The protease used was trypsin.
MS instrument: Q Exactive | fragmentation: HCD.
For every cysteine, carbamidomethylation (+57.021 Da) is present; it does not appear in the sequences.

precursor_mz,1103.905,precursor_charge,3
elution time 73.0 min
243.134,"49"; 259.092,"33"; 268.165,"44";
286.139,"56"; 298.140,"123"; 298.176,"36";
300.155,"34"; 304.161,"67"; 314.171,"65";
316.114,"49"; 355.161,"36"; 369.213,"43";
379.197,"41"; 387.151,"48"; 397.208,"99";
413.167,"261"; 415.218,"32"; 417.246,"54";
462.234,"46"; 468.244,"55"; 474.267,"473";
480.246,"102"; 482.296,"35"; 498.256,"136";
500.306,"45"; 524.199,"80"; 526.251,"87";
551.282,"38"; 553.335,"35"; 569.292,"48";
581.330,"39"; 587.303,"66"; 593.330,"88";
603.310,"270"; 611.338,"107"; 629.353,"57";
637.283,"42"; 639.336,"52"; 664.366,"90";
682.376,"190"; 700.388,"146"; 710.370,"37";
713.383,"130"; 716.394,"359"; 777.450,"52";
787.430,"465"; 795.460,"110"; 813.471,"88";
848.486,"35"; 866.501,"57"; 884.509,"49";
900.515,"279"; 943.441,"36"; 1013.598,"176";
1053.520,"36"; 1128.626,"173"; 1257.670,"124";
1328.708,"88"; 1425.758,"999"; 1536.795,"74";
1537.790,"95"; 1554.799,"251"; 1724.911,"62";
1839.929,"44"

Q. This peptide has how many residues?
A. Residue count: 31.

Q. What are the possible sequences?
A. EALTTLALAQEESLDGIEPAEDLLALEGLER
Chance of being right: 99%
Alternative assignments: none close

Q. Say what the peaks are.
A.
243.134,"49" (int IE); 259.092,"33" (int EE); 268.165,"44" (?);
286.139,"56" (int LDG); 298.140,"123" (int EPA); 298.176,"36" (?);
300.155,"34" (int GIE); 304.161,"67" (y2); 314.171,"65" (b3);
316.114,"49" (int AED); 355.161,"36" (?); 369.213,"43" (?);
379.197,"41" (?); 387.151,"48" (int QEE); 397.208,"99" (b4-H2O);
413.167,"261" (int PAED); 415.218,"32" (b4); 417.246,"54" (y3);
462.234,"46" (?); 468.244,"55" (?); 474.267,"473" (y4);
480.246,"102" (?); 482.296,"35" (?); 498.256,"136" (b5-H2O);
500.306,"45" (?); 524.199,"80" (?); 526.251,"87" (int PAEDL);
551.282,"38" (?); 553.335,"35" (?); 569.292,"48" (?);
581.330,"39" (?); 587.303,"66" (?); 593.330,"88" (?);
603.310,"270" (y5); 611.338,"107" (b6-H2O); 629.353,"57" (b6);
637.283,"42" (?); 639.336,"52" (int PAEDLL); 664.366,"90" (?);
682.376,"190" (b7-H2O); 700.388,"146" (b7); 710.370,"37" (?);
713.383,"130" (y13(2+)); 716.394,"359" (y6); 777.450,"52" (?);
787.430,"465" (y7); 795.460,"110" (b8-H2O); 813.471,"88" (b8);
848.486,"35" (?); 866.501,"57" (b9-H2O); 884.509,"49" (b9);
900.515,"279" (y8); 943.441,"36" (?); 1013.598,"176" (y9);
1053.520,"36" (?); 1128.626,"173" (y10); 1257.670,"124" (y11);
1328.708,"88" (y12); 1425.758,"999" (y13); 1536.795,"74" (y14-H2O);
1537.790,"95" (y14-H2O iso1); 1554.799,"251" (y14); 1724.911,"62" (y16);
1839.929,"44" (y17)